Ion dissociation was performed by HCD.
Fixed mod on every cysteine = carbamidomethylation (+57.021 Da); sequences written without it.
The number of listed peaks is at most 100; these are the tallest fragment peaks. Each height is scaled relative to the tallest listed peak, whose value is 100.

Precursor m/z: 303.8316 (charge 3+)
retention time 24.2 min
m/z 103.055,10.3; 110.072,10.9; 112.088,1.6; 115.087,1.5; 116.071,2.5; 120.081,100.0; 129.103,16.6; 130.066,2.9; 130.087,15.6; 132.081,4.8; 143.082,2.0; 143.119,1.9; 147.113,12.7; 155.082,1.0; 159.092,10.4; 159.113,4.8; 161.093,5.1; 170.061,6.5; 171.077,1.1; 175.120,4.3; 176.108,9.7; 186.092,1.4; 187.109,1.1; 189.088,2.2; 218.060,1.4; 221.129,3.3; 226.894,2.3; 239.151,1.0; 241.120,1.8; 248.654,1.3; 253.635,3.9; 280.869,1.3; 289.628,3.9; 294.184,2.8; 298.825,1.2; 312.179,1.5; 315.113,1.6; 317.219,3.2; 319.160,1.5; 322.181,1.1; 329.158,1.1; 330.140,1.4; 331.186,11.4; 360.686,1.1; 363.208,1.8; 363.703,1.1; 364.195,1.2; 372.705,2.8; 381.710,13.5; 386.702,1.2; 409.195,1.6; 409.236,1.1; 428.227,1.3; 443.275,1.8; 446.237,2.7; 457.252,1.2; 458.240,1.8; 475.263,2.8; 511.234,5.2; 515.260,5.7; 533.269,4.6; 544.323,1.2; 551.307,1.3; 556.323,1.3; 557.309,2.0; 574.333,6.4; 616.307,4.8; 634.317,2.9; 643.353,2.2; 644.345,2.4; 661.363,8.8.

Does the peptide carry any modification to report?
Negative.

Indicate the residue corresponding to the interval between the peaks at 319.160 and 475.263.
The observed gap, 156.103, agrees with the residue mass of arginine (R), 156.101.

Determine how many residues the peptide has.
Residues: 8.

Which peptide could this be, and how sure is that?
FTSVRGDK, 99%

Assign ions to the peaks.
y(1) (147.113) | y(3) (319.160) | y(4) (475.263) | y(5) (574.333) | y(6) (661.363) | y(6)^2+ (331.186) | y(7)^2+ (381.710) | y(1)-18 (129.103) | y(1)-17 (130.087) | y(4)-18 (457.252) | y(4)-17 (458.240) | y(5)-18 (556.323) | y(5)-17 (557.309) | y(6)-18 (643.353) | y(6)-18^2+ (322.181) | y(7)-18^2+ (372.705) | a(2) (221.129) | int(SV-28) (159.113) | int(TS-28) (161.093) | int(TS-18) (171.077) | int(SV) (187.109) | int(TS) (189.088) | int(RGD) (329.158) | int(VRGD) (428.227) | Imm-R-17 (112.088) | Imm-F (120.081)

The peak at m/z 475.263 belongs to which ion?
m/z 475.263 is assigned as y(4), that is, the last 4 residues (RGDK), charge 1+.

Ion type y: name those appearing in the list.
y1, y3, y4, y5, y6 and y7.

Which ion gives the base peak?
Peak at m/z 120.081, assigned Imm-F: the immonium ion of phenylalanine.